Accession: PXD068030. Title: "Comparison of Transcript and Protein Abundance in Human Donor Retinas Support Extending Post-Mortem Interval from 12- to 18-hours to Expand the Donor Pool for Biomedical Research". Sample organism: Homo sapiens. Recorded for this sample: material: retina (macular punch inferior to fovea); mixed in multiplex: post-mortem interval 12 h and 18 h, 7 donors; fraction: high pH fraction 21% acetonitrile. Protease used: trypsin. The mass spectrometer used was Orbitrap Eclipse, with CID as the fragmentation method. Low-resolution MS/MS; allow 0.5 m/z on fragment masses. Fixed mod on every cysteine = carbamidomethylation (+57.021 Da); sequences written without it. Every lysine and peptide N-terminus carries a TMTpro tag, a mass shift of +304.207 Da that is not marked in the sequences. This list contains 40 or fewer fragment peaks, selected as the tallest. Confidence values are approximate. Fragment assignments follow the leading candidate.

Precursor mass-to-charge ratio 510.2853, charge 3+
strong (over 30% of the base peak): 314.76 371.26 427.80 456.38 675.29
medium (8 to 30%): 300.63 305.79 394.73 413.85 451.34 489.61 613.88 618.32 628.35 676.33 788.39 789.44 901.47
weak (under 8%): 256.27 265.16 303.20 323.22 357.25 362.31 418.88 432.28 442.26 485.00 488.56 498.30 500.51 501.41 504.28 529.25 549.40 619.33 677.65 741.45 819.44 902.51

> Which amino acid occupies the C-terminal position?
Arginine (R).

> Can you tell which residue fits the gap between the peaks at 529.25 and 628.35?
Between the peaks lies a gap of 99.10, matching valine (V), for which the residue mass is 99.07.

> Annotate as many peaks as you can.
303.20 -> y2, 432.28 -> y3, 618.32 -> y5, 675.29 -> y6, 788.39 -> y7, 394.73 -> y7^2+, 901.47 -> y8, 451.34 -> y8^2+, 442.26 -> b1, 529.25 -> b2, 265.16 -> b2^2+, 628.35 -> b3, 314.76 -> b3^2+, 741.45 -> b4, 371.26 -> b4^2+, 427.80 -> b5^2+, 456.38 -> b6^2+, 485.00 -> b7^2+, 549.40 -> b8^2+, 613.88 -> b9^2+, 300.63 -> y5-18^2+, 305.79 -> b3-18^2+, 418.88 -> b5-18^2+, 619.33 -> y5 isotope, 676.33 -> y6 isotope, 789.44 -> y7 isotope, 902.51 -> y8 isotope

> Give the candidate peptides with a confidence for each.
HSVLLGGEEQR [0.99]

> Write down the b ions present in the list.
b1, b2, b3, b4, b5, b6, b7, b8 and b9.